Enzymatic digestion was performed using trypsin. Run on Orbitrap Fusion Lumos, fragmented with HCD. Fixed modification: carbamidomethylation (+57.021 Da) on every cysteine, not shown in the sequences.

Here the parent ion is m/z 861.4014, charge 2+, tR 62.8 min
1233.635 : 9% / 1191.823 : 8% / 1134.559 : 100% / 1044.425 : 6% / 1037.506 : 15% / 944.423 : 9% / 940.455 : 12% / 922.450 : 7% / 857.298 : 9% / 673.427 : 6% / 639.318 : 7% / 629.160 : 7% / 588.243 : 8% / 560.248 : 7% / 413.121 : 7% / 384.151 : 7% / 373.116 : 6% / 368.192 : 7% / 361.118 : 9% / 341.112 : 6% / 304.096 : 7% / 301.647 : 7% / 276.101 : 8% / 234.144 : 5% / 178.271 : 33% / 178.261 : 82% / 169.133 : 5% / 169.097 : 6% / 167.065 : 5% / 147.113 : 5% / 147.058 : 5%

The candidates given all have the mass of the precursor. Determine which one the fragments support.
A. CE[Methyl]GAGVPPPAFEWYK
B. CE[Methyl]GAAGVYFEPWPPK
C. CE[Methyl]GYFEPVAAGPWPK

A. Tally of matched b and y ions: 8 for A, 3 for B and 3 for C.

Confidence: probable, 90%
Interpreted peaks: 147.113 = y1, 169.097 = int. PA, 276.101 = a2, 304.096 = b2, 361.118 = b3, 560.248 = a6, 588.243 = b6, 922.450 = y7-H2O, 940.455 = y7, 1037.506 = y8, 1134.559 = y9, 1233.635 = y10